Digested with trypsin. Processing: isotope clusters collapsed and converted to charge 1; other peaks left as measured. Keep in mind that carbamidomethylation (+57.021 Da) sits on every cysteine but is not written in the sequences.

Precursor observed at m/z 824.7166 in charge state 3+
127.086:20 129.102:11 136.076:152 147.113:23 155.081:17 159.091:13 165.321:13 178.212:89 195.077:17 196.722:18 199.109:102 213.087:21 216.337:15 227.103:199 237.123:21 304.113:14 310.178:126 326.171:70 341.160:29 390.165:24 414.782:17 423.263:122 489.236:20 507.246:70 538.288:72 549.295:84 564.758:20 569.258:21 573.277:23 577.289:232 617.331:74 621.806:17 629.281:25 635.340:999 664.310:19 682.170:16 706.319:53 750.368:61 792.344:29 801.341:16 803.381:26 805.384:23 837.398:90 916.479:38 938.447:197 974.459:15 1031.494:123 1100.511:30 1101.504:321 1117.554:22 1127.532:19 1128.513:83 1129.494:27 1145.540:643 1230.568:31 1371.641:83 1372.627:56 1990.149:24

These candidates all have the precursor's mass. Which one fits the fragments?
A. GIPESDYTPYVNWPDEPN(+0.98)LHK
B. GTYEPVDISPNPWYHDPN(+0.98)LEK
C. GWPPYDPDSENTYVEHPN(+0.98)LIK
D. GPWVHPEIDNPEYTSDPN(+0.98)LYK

Best fit: D
Matched b and y fragment ions: 2 for A, 1 for B, 2 for C and 21 for D.

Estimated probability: 0.99
Identified fragments: a2 at 127.086; y1-18 at 129.102; immonium Y at 136.076; y1 at 147.113; b2 at 155.081; immonium W at 159.091; int PE-28 at 199.109; int DP at 213.087; int PE at 227.103; int TSD at 304.113; y2 at 310.178; int PN(+0.98)L at 326.171; b3 at 341.160; int PEY at 390.165; y3 at 423.263; int PN(+0.98)LY at 489.236; b9-18(2+) at 507.246; y4 at 538.288; a5 at 549.295; b10-17(2+) at 564.758; int PEIDN at 569.258; b10(2+) at 573.277; b5 at 577.289; b11(2+) at 621.806; y5 at 635.340; y11(2+) at 664.310; y6 at 750.368; b7 at 803.381; y7 at 837.398; b8 at 916.479; y8 at 938.447; b9 at 1031.494; y9 at 1101.504; b10-18 at 1127.532; b10-17 at 1128.513; b10 at 1145.540; y10 at 1230.568; b12 at 1371.641